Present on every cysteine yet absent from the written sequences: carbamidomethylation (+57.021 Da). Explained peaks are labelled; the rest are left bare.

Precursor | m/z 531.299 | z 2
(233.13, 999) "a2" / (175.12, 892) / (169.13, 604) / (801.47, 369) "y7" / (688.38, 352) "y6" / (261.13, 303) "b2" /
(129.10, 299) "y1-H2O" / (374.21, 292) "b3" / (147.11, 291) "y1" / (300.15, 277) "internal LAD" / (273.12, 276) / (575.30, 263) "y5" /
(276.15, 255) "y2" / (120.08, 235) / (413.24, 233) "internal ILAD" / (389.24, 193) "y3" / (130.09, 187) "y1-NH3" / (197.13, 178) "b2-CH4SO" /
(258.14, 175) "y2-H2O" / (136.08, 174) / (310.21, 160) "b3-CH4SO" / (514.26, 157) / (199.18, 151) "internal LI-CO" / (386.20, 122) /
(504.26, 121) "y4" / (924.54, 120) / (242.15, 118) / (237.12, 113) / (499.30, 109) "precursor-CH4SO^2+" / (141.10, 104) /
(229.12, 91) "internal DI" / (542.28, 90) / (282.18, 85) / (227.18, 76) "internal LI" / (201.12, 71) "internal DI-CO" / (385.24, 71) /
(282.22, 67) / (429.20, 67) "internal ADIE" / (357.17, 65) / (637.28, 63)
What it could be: {"M[Oxidation]LILADIEK": 0.99}
Monoisotopic mass: 1060.5838 Da; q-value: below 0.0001; Protein match: Chemotaxis protein CheW (cheW, Q1LH23); Protein's organism: Cupriavidus metallidurans; Measured neutral mass: 1060.583 Da; Residues the ladder does not order: M1-L2

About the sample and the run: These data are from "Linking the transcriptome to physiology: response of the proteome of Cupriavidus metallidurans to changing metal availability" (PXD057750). The sample was prepared from Cupriavidus metallidurans CH34. The sample: medium: Tris-buffered mineral salt medium with sodium gluconate. The proteins were cleaved with trypsin. Fragmentation was carried out by HCD, with Orbitrap Exploris 480 as the instrument.